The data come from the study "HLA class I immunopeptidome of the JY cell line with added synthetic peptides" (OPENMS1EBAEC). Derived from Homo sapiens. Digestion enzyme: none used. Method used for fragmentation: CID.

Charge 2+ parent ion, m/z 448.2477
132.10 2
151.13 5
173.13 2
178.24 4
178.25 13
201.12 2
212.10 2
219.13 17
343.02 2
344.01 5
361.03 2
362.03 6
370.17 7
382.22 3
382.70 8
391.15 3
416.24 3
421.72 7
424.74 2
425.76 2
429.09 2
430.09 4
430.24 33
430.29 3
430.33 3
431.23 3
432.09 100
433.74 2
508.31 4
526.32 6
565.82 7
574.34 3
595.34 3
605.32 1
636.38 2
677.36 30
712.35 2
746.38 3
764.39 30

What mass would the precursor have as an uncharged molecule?
Subtract 1.00728 from the m/z and multiply the result by 2: 894.481 Da.

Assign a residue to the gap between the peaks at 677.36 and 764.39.
A gap of 87.03 fits serine (S), residue mass 87.03.

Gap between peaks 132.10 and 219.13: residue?
The gap is 87.03, which matches serine (S), residue mass 87.03.

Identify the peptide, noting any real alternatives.
NPASPPLSL
Chance of being right: 0.99

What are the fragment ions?
132.10,y1
219.13,y2
526.32,y5
212.10,b2
370.17,b4
677.36,b7
764.39,b8
201.12,y2-H2O
508.31,y5-H2O
595.34,y6-H2O
746.38,b8-H2O

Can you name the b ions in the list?
b2, b4, b7 and b8.